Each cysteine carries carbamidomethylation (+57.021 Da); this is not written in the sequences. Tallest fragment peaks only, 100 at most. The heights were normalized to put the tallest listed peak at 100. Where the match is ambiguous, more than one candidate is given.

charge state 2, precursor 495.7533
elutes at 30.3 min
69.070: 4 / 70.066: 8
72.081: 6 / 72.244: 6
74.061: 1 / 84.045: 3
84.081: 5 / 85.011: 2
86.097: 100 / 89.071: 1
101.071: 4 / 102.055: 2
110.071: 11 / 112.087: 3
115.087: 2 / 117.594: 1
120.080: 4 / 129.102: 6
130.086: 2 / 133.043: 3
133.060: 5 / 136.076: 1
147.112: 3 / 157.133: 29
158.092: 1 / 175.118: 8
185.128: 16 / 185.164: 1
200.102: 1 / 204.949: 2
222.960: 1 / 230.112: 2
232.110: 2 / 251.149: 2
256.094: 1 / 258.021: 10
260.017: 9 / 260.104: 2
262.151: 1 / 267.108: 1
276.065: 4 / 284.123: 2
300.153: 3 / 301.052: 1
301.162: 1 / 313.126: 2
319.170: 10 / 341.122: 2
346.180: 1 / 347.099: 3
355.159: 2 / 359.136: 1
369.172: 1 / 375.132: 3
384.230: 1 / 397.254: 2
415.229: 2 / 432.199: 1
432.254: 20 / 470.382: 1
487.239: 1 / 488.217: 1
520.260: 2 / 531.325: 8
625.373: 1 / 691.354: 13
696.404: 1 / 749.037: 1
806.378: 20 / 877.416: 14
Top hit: IADCVLGSR [firm, 99%]
Modified residues: only the fixed ones; Formula: C40H71N13O14S; Cleavages seen: 8 of 8; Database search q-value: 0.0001; Taxon: Nitrospira moscoviensis; Precursor neutral mass: 989.492 Da; Stretches of unproven order: none
Matched peaks: immonium V 72.081, immonium L/I 86.097, immonium R-NH3 112.087, immonium C(cam) 133.043, a2 157.133, y1-NH3 158.092, y1 175.118, b2 185.128, int. CV-CO 232.110, int. CV 260.104, y2 262.151, int. DC 276.065, b3 300.153, y3-H2O 301.162, y3 319.170, y6^2 346.180, int. ADC 347.099, int. DCV 375.132, y4-NH3 415.229, y4 432.254, precursor-NH3^2 487.239, int. DCVL 488.217, y5 531.325, y6 691.354, y7 806.378, y8 877.416

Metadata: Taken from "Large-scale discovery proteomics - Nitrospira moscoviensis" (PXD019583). The sample is from Nitrospira moscoviensis. The sample: run type: fraction series; strain: M-1; genome: NZ_CP011801.1; material: cells; medium: NOB mineral salts medium with nitrite; setting: membrane bioreactor, steady state; extract: soluble protein fraction, high pH reversed-phase fractionated; fraction: high pH fraction 4. The protein sample was treated with trypsin for digestion. For these measurements the instrument was Q Exactive.